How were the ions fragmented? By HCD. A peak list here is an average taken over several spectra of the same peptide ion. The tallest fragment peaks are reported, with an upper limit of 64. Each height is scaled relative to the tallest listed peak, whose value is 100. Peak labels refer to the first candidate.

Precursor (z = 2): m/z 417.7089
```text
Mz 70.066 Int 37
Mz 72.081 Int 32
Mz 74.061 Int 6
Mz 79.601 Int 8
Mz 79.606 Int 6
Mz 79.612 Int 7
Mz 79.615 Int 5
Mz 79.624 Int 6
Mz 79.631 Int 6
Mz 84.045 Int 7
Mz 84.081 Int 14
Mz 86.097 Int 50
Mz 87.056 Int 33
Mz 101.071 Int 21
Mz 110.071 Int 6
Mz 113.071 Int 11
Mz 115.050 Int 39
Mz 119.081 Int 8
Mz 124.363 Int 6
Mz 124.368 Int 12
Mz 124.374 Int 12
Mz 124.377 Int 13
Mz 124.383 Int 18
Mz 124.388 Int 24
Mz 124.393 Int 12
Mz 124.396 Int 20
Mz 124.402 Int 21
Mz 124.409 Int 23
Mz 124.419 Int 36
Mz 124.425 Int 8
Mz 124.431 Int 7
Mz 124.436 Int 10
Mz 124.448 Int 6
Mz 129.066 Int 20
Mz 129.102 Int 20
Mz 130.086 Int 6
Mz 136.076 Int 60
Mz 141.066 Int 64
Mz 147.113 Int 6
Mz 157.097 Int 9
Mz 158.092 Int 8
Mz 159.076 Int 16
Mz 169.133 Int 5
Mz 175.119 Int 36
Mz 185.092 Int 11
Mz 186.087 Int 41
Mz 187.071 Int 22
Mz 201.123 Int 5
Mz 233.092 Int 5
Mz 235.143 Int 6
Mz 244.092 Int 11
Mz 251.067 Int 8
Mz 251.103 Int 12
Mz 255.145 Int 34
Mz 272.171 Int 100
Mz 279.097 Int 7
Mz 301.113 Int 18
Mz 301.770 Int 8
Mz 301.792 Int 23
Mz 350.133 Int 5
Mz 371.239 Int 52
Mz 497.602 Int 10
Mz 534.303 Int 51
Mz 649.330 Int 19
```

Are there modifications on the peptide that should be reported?
Modifications to report: none.

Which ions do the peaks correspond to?
175.119 is y1+ | 272.171 is y2+ | 371.239 is y3+ | 534.303 is y4+ | 649.330 is y5+ | 115.050 is b2+ | 186.087 is b3+ | 301.113 is b4+ | 255.145 is y2-NH3+ | 87.056 is a2+ | 158.092 is a3+ | 101.071 is int(GA-CO) | 129.066 is int(GA) | 159.076 is int(AD-CO) | 187.071 is int(AD) | 244.092 is int(GAD) | 251.103 is int(DY-CO) | 279.097 is int(DY) | 350.133 is int(ADY) | 70.066 is P immonium | 72.081 is V immonium | 136.076 is Y immonium

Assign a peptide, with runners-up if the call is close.
GGADYVPR
P(correct): 99%

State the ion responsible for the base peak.
The ion y2+ gives the peak at m/z 272.171; it corresponds to the last 2 residues (PR), charge 1+.